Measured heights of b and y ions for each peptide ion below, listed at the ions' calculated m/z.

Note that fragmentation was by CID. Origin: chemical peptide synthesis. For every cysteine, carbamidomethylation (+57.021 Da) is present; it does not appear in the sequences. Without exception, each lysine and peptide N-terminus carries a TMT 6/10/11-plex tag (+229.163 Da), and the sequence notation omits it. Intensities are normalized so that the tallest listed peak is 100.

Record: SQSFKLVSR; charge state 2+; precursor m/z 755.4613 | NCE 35
262.151 = 6 "y2+",
317.202 = 12 "b1+",
361.219 = 6 "y3+",
445.261 = 19 "b2+",
474.303 = 8 "y4+",
489.819 = 9 "y6++",
518.813 = 14 "b5++",
532.293 = 6 "b3+",
533.335 = 6 "y7++",
575.355 = 44 "b6++",
597.364 = 9 "y8++",
624.889 = 100 "b7++",
668.405 = 58 "b8++",
679.361 = 16 "b4+",
831.561 = 11 "y5+",
978.630 = 11 "y6+",
1036.619 = 14 "b5+",
1065.662 = 25 "y7+",
1149.703 = 11 "b6+",
1193.720 = 14 "y8+",
1248.772 = 12 "b7+",
1335.804 = 36 "b8+"

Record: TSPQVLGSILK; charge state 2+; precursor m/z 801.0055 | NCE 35
331.218 = 28 "b1+",
373.752 = 1 "y5++",
376.276 = 52 "y1+",
418.250 = 46 "b2+",
430.294 = 1 "y6++",
489.360 = 50 "y2+",
515.303 = 2 "b3+",
543.858 = 2 "y8++",
592.384 = 3 "y9++",
602.444 = 18 "y3+",
635.900 = 21 "y10++",
643.361 = 29 "b4+",
689.476 = 22 "y4+",
742.430 = 62 "b5+",
746.497 = 89 "y5+",
855.514 = 52 "b6+",
859.581 = 70 "y6+",
912.535 = 15 "b7+",
958.650 = 24 "y7+",
999.567 = 17 "b8+",
1086.708 = 5 "y8+",
1112.651 = 23 "b9+",
1183.761 = 100 "y9+",
1225.735 = 41 "b10+",
1270.793 = 30 "y10+"

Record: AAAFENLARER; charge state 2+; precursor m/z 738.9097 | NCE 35
301.207 = 20 "b1+",
304.162 = 10 "y2+",
372.244 = 17 "b2+",
443.282 = 30 "b3+",
444.238 = 3 "y7++",
460.263 = 3 "y3+",
531.300 = 3 "y4+",
553.291 = 3 "y9++",
587.333 = 30 "b9++",
588.810 = 10 "y10++",
590.350 = 17 "b4+",
644.384 = 10 "y5+",
651.854 = 100 "b10++",
719.393 = 77 "b5+",
758.427 = 43 "y6+",
833.435 = 20 "b6+",
887.469 = 7 "y7+",
946.520 = 13 "b7+",
1017.557 = 23 "b8+",
1034.538 = 10 "y8+",
1105.575 = 7 "y9+",
1173.658 = 17 "b9+",
1176.612 = 10 "y10+",
1302.700 = 83 "b10+"

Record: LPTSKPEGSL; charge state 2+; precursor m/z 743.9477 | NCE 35
343.254 = 51 "b1+",
493.326 = 21 "b5++",
502.251 = 11 "y5+",
541.355 = 3 "b3+",
572.824 = 7 "y9++",
606.374 = 50 "b7++",
628.387 = 2 "b4+",
634.884 = 6 "b8++",
678.400 = 9 "b9++",
859.509 = 5 "y6+",
946.541 = 7 "y7+",
985.645 = 10 "b5+",
1047.588 = 4 "y8+",
1144.641 = 100 "y9+"

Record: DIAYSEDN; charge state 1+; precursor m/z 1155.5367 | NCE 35
345.197 = 6 "b1+",
458.281 = 16 "b2+",
529.318 = 22 "b3+",
692.382 = 30 "b4+",
779.414 = 14 "b5+",
811.347 = 3 "y7+",
908.456 = 21 "b6+",
1023.483 = 100 "b7+"

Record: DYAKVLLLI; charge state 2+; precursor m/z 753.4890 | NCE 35
345.197 = 3 "b1+",
468.781 = 5 "b4++",
508.260 = 2 "b2+",
518.316 = 15 "b5++",
574.858 = 53 "b6++",
579.298 = 2 "b3+",
631.400 = 100 "b7++",
687.942 = 79 "b8++",
927.680 = 1 "y6+",
936.555 = 1 "b4+",
998.718 = 1 "y7+",
1035.624 = 1 "b5+",
1148.708 = 1 "b6+",
1161.781 = 3 "y8+",
1261.792 = 1 "b7+"

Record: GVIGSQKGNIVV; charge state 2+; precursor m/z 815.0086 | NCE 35
287.192 = 6 "b1+",
386.260 = 21 "b2+",
499.344 = 17 "b3+",
556.366 = 6 "b4+",
564.861 = 10 "b7++",
565.840 = 13 "y9++",
593.371 = 8 "b8++",
643.398 = 5 "b5+",
650.393 = 70 "b9++",
706.935 = 97 "b10++",
756.469 = 100 "b11++",
771.456 = 6 "b6+",
858.561 = 8 "y6+",
986.620 = 3 "y7+",
1073.652 = 5 "y8+",
1128.714 = 3 "b7+",
1130.673 = 22 "y9+",
1243.757 = 13 "y10+",
1342.826 = 2 "y11+"

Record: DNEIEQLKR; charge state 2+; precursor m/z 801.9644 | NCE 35
345.197 = 8 "b1+",
387.263 = 3 "y4++",
459.240 = 4 "b2+",
508.327 = 6 "y6++",
532.377 = 4 "y2+",
572.848 = 3 "y7++",
588.283 = 17 "b3+",
629.869 = 100 "y8++",
645.461 = 5 "y3+",
701.367 = 11 "b4+",
714.909 = 15 "b8++",
773.519 = 24 "y4+",
830.409 = 22 "b5+",
902.562 = 9 "y5+",
958.468 = 6 "b6+",
1015.646 = 18 "y6+",
1071.552 = 5 "b7+",
1144.689 = 5 "y7+",
1258.732 = 15 "y8+",
1428.810 = 15 "b8+"

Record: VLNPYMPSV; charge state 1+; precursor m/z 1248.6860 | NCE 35
442.323 = 4 "b2+",
556.366 = 20 "b3+",
653.418 = 3 "b4+",
693.328 = 2 "y6+",
807.371 = 2 "y7+",
816.482 = 35 "b5+",
920.455 = 2 "y8+",
947.522 = 100 "b6+",
1044.575 = 2 "b7+",
1131.607 = 21 "b8+"